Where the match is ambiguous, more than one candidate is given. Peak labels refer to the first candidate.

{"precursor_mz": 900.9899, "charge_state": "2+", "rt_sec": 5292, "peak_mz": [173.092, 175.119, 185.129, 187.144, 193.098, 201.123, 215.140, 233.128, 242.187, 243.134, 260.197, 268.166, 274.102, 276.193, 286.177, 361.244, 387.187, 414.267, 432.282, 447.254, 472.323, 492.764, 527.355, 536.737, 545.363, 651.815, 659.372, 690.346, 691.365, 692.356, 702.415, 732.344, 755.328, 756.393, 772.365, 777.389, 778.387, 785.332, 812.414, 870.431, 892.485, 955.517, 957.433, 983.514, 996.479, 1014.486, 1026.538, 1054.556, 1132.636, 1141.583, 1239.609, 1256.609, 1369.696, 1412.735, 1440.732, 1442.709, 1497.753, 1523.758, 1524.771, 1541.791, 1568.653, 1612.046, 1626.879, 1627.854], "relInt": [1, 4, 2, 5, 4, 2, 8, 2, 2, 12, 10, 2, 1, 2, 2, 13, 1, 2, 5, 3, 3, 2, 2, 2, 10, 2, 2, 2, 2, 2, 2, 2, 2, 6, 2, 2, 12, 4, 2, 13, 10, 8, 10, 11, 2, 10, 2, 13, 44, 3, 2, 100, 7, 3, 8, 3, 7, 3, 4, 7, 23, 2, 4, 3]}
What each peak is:
| m/z | ion |
|---|---|
| 173.092 | int AT |
| 185.129 | int LA |
| 215.140 | a2 |
| 242.187 | y2-H2O |
| 243.134 | b2 |
| 260.197 | y2 |
| 268.166 | int LAT-H2O |
| 274.102 | int ASD |
| 286.177 | int LAT |
| 361.244 | y3 |
| 387.187 | int LASD |
| 414.267 | y4-H2O |
| 432.282 | y4 |
| 527.355 | y5-H2O |
| 545.363 | y5 |
| 756.393 | b6 |
| 870.431 | b7 |
| 955.517 | a8 |
| 983.514 | b8 |
| 1054.556 | b9 |
| 1141.583 | b10 |
| 1256.609 | b11 |
| 1369.696 | b12 |
| 1412.735 | a13 |
| 1440.732 | b13 |
| 1523.758 | b14-H2O |
| 1524.771 | b14-H2O isotope |
| 1541.791 | b14 |
Likeliest peptide: LEIERDNLASDLATLK, confident, 99%
PTMs: none
Molecular formula: C77H133N21O28
Explained intensity: 58%
Bond coverage: 10 of 15
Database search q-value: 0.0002
Measured neutral mass: 1799.965 Da
Order not shown by the fragments: L1-E2, I3-D6, L15-K16

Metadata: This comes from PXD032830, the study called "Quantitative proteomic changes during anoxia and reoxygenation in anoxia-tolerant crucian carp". Experimental condition: organism: Carassius carassius. For digestion, trypsin was used. Data were collected on Q Exactive.